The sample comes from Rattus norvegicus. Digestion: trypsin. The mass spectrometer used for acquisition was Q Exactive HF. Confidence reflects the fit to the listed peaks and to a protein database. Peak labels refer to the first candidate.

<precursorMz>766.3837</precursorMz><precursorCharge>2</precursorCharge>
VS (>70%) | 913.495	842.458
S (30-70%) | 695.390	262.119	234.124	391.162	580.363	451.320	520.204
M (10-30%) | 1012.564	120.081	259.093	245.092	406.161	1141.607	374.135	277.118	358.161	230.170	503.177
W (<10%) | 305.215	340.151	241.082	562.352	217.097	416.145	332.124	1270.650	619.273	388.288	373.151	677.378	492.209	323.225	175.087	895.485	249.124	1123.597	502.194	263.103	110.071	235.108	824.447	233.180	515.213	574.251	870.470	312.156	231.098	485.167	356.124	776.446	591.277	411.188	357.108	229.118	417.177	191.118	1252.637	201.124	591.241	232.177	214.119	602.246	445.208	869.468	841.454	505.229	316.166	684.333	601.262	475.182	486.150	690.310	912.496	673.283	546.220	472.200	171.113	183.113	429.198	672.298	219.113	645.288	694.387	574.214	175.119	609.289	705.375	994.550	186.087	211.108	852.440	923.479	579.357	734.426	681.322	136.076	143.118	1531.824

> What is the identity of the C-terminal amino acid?
K, that is, lysine.

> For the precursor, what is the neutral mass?
1530.753 Da, which is the difference m/z − 1.00728 multiplied by 2.

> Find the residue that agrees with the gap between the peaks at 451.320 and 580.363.
A gap of 129.043 fits glutamate (E), residue mass 129.043.

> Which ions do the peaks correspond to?
y1 +K[+304.2071] 451.320 | y2 +E 580.363 | y3 +D 695.390 | y4 +F 842.458 | y5 +A 913.495 | y6 +V 1012.564 | y7 +E 1141.607 | y8 +E 1270.650 | b2 +NF 262.119 | b3 +E 391.162 | b4 +E 520.204 | b5 +V 619.273 | b6 +A 690.310 | y2-H2O 562.352 | y3-H2O 677.378 | y4-H2O 824.447 | y5-H2O 895.485 | y6-H2O 994.550 | y7-H2O 1123.597 | y8-H2O 1252.637 | b2-NH3 245.092 | b3-H2O 373.151 | b3-NH3 374.135 | b4-H2O 502.194 | b4-NH3 503.177 | b5-H2O 601.262 | b5-NH3 602.246 | b6-H2O 672.298 | b6-NH3 673.283 | a2 234.124 | a4 492.209 | a5 591.277 | internal VA-CO 143.118 | internal VA 171.113 | internal AF-CO 191.118 | internal EV-CO 201.124 | internal EV-H2O 211.108 | internal AF 219.113 | internal EV 229.118 | internal EE-CO 231.098 | internal FD-CO 235.108 | internal EE-H2O 241.082 | internal FE-CO 249.124 | internal EE 259.093 | internal FD 263.103 | internal FE 277.118 | internal EEV-H2O 340.151 | internal EEV 358.161 | internal FEE 406.161 | internal EEVA 429.198 | internal FEEV 505.229 | Imm-F 120.081 | whole tag 305.215

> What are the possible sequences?
NFEEVAFDEK[+304.2071] (almost certain)